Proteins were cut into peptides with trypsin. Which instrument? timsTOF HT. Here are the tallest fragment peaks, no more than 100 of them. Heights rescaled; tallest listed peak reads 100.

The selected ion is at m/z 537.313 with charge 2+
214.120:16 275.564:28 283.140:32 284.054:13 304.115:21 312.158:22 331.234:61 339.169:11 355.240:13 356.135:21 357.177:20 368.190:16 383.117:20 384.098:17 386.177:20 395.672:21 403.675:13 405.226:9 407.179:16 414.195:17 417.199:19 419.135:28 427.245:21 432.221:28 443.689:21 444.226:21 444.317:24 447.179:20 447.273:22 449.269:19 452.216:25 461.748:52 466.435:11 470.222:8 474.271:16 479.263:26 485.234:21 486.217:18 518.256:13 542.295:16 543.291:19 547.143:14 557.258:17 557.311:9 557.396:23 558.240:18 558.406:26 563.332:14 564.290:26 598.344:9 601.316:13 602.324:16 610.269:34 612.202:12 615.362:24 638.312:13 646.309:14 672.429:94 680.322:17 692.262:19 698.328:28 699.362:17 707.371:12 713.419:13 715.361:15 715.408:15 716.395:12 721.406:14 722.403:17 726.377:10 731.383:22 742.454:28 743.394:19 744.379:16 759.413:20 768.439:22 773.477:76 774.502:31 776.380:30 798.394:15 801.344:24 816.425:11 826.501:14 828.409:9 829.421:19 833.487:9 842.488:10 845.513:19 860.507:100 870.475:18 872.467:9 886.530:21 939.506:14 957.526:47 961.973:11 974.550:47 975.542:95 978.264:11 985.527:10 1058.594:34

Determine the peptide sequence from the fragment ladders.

The precursor has m/z 537.313 and charge 2+, which gives a neutral mass of 1072.611 Da.

In the y series, reading runs from the C-terminus and begins at water plus a proton (19.018):
y? 331.234: +312.216 = perhaps R + R
y? 444.317: +113.083 = L/I
y? 557.396: +113.079 = L/I
y? 672.429: +115.033 = D
y? 773.477: +101.048 = T
y? 860.507: +87.030 = S
y? 974.550: +114.043 = N
How far from the last y ion to MH+? 99.07 = V

The b series goes from the N-terminus, and its starting value is a proton (1.007):
b2 214.120: +213.113 = a gap that could be G + R, or N + V
b? 743.394: +529.274 = a gap, left open
Delta mass, final b ion to full peptide (MH+ minus water): 312.21 = perhaps R + R

Combined: VNSTDLL[312.216 Da]. These steps give only the mass of each gap. I and L are not distinguished.

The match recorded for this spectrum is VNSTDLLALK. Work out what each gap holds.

ALK weighs 312.216, for the gap of 312.216.
The whole peptide comes to 1072.613 Da, against 1072.611 measured.

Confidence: firm
Peak assignments:
214.12: b_2
283.14: b_3-H2O
304.12: internal STD
331.23: y_3
417.20: internal STDL
444.32: y_4
479.26: y_9-NH3 2+
557.40: y_5
672.43: y_6
743.39: b_7
773.48: y_7
860.51: y_8
957.53: y_9-NH3
974.55: y_9